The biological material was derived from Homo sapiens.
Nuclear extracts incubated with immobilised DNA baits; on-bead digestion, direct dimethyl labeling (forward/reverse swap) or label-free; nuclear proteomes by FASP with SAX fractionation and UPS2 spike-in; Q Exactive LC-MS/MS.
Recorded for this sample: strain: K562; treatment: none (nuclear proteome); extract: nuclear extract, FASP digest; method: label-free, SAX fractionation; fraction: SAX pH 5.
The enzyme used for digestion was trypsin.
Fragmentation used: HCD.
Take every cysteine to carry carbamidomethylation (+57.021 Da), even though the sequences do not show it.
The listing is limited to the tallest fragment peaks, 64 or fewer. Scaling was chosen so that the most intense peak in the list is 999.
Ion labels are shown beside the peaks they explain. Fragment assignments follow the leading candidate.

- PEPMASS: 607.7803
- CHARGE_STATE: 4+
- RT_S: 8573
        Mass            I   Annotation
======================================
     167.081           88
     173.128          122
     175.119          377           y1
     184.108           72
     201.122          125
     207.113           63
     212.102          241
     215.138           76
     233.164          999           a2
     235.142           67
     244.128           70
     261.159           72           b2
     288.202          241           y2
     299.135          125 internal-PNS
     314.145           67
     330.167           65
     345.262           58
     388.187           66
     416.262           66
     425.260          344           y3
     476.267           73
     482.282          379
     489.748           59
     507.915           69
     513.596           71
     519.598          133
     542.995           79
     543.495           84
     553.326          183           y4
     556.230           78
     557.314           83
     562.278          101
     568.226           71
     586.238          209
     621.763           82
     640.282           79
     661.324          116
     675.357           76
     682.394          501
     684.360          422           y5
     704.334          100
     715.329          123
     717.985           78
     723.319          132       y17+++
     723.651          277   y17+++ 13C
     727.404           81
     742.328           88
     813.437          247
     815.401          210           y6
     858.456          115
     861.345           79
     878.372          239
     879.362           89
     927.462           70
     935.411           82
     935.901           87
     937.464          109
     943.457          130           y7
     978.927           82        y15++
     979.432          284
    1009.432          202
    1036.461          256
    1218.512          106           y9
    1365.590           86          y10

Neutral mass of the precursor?
2427.092 Da, obtained as 4 × (m/z − 1.00728).

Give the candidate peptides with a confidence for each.
* LFPNSFNDKFCDQMMQHLR [very high, 99%]

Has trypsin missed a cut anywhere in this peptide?
The number of missed sites is 1: after K9.

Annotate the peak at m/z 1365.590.
m/z 1365.590 is due to y10, that is, the last 10 residues (FCDQMMQHLR), charge 1+.

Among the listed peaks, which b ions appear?
b2.

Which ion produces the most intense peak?
At m/z 233.164 the ion is a2, which denotes the first 2 residues (LF), charge 1+, minus CO.